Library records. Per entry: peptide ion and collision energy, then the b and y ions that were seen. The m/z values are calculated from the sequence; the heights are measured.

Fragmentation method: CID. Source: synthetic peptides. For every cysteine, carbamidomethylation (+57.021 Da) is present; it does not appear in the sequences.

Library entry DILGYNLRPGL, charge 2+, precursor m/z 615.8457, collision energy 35
[
189.123(3) y(2)+
229.118(81) b(2)+
278.184(2) y(5)++
286.176(654) y(3)+
335.206(2) y(6)++
342.202(71) b(3)+
399.224(61) b(4)+
416.737(13) y(7)++
442.277(250) y(4)+
445.248(7) y(8)++
473.261(17) b(8)++
501.790(687) y(9)++
521.788(7) b(9)++
555.361(130) y(5)+
558.332(14) y(10)++
562.287(114) b(5)+
669.404(253) y(6)+
676.330(61) b(6)+
789.414(160) b(7)+
832.468(137) y(7)+
889.489(402) y(8)+
945.515(999) b(8)+
1002.573(112) y(9)+
1042.568(1) b(9)+
1099.589(4) b(10)+
1115.657(1) y(10)+
]

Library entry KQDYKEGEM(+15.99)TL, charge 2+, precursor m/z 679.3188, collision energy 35
[
233.150(63) y(2)+
257.161(84) b(2)+
372.188(456) b(3)+
380.185(104) y(3)+
412.197(1) y(7)++
425.209(19) b(7)++
489.730(43) b(8)++
509.228(43) y(4)+
535.251(261) b(4)+
551.242(20) y(9)++
563.248(288) b(9)++
566.249(103) y(5)+
613.772(413) b(10)++
615.271(352) y(10)++
663.346(400) b(5)+
695.292(113) y(6)+
792.389(227) b(6)+
823.387(353) y(7)+
849.410(91) b(7)+
978.453(339) b(8)+
986.450(999) y(8)+
1101.477(839) y(9)+
1125.488(83) b(9)+
1226.536(4) b(10)+
1229.535(636) y(10)+
]

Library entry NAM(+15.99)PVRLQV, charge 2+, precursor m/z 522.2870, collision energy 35
[
186.087(51) b(2)+
246.145(18) y(2)+
258.169(1) y(4)++
307.703(2) y(5)++
333.123(292) b(3)+
343.176(3) b(6)++
356.229(33) y(6)++
359.229(43) y(3)+
399.718(11) b(7)++
429.747(463) y(7)++
430.175(463) b(4)+
463.747(729) b(8)++
465.266(65) y(8)++
515.330(128) y(4)+
529.244(55) b(5)+
614.398(15) y(5)+
685.345(72) b(6)+
711.451(999) y(6)+
798.429(56) b(7)+
858.487(106) y(7)+
926.488(15) b(8)+
929.524(1) y(8)+
]

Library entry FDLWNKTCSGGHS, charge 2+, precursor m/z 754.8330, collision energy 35
[
243.109(31) y(2)+
263.103(38) b(2)+
300.130(37) y(3)+
302.611(7) y(6)++
353.135(10) y(7)++
357.152(55) y(4)+
376.187(99) b(3)+
402.706(3) b(6)++
417.182(9) y(8)++
444.184(73) y(5)+
453.229(9) b(7)++
474.204(31) y(9)++
533.245(7) b(8)++
562.266(141) b(4)+
567.243(184) y(10)++
604.214(158) y(6)+
605.271(70) b(10)++
623.785(999) y(11)++
676.309(104) b(5)+
681.299(164) y(12)++
702.312(742) b(12)++
705.262(427) y(7)+
804.404(51) b(6)+
833.357(194) y(8)+
905.452(72) b(7)+
947.400(465) y(9)+
1065.482(62) b(8)+
1133.479(133) y(10)+
1152.514(44) b(9)+
1209.536(24) b(10)+
1246.563(14) y(11)+
1266.557(89) b(11)+
1361.590(4) y(12)+
1403.616(1) b(12)+
]

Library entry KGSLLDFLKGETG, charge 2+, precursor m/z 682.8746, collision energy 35
[
273.156(22) b(3)+
306.130(6) y(3)+
363.151(13) y(4)+
376.203(42) y(7)++
381.213(19) b(7)++
386.240(104) b(4)+
437.755(17) b(8)++
490.258(17) y(9)++
491.246(398) y(5)+
499.324(256) b(5)+
501.803(34) b(9)++
530.313(77) b(10)++
546.800(11) y(10)++
590.316(2) y(11)++
594.835(915) b(11)++
604.330(194) y(6)+
614.351(727) b(6)+
618.827(18) y(12)++
645.359(333) b(12)++
751.398(574) y(7)+
761.419(285) b(7)+
866.425(498) y(8)+
874.503(999) b(8)+
979.509(261) y(9)+
1002.598(664) b(9)+
1059.620(95) b(10)+
1092.594(49) y(10)+
1179.626(80) y(11)+
1188.662(107) b(11)+
1236.647(270) y(12)+
]

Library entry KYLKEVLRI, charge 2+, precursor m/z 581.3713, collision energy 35
[
267.176(1) b(4)++
288.203(57) y(2)+
292.166(89) b(2)+
315.203(4) y(5)++
379.250(107) y(6)++
401.287(80) y(3)+
405.250(140) b(3)+
435.792(70) y(7)++
437.773(5) b(7)++
500.355(282) y(4)+
515.824(668) b(8)++
517.324(999) y(8)++
533.345(148) b(4)+
629.398(616) y(5)+
662.387(34) b(5)+
757.493(596) y(6)+
761.456(25) b(6)+
870.577(656) y(7)+
874.540(44) b(7)+
1030.641(4) b(8)+
1033.641(357) y(8)+
]

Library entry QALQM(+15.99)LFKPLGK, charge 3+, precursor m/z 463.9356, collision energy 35
[
147.113(15) y(1)+
159.113(1) y(3)++
200.103(22) b(2)+
204.134(18) y(2)+
207.639(20) y(4)++
271.687(194) y(5)++
313.187(67) b(3)+
317.218(9) y(3)+
345.221(205) y(6)++
401.763(325) y(7)++
414.271(255) y(4)+
441.246(38) b(4)+
475.281(990) y(8)++
488.768(3) b(8)++
537.294(7) b(9)++
539.310(999) y(9)++
542.366(52) y(5)+
588.281(9) b(5)+
593.836(9) b(10)++
595.852(409) y(10)++
622.347(170) b(11)++
631.370(90) y(11)++
689.434(96) y(6)+
701.365(7) b(6)+
802.519(18) y(7)+
848.433(10) b(7)+
949.554(4) y(8)+
]

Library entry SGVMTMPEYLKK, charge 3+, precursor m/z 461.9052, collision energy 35
[
145.061(16) b(2)+
147.113(2) y(1)+
244.129(84) b(3)+
275.208(2) y(2)+
276.181(5) y(4)++
340.703(1) y(5)++
375.170(13) b(4)+
388.292(4) y(3)+
389.229(53) y(6)++
454.749(33) y(7)++
476.217(7) b(5)+
505.273(125) y(8)++
551.355(8) y(4)+
570.793(999) y(9)++
607.258(5) b(6)+
619.301(2) b(11)++
620.327(373) y(10)++
648.838(127) y(11)++
680.398(3) y(5)+
704.311(1) b(7)+
777.451(37) y(6)+
833.353(1) b(8)+
908.491(5) y(7)+
996.417(1) b(9)+
1009.539(4) y(8)+
1109.501(1) b(10)+
1140.579(1) y(9)+
]

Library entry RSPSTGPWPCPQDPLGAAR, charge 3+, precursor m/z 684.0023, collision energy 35
[
244.140(10) b(2)+
244.153(10) y(5)++
246.156(13) y(2)+
265.140(4) b(5)++
317.193(5) y(3)+
341.193(23) b(3)+
342.177(17) b(7)++
350.193(11) y(7)++
374.215(22) y(4)+
414.222(15) y(8)++
428.225(15) b(4)+
435.217(69) b(8)++
462.749(144) y(9)++
483.743(24) b(9)++
487.299(15) y(5)+
529.273(36) b(5)+
542.764(18) y(10)++
563.759(230) b(10)++
584.352(92) y(6)+
586.294(80) b(6)+
591.290(999) y(11)++
612.285(45) b(11)++
676.314(195) b(12)++
699.378(44) y(7)+
732.856(40) y(13)++
733.828(88) b(13)++
761.367(31) y(14)++
811.891(56) y(15)++
827.437(27) y(8)+
855.407(22) y(16)++
869.426(575) b(8)+
902.925(56) b(17)++
903.933(76) y(17)++
924.490(259) y(9)+
938.444(48) b(18)++
947.449(13) y(18)++
966.479(7) b(9)+
1084.520(16) y(10)+
1126.510(60) b(10)+
1181.573(86) y(11)+
1223.563(1) b(11)+
1351.621(2) b(12)+
1466.648(4) b(13)+
]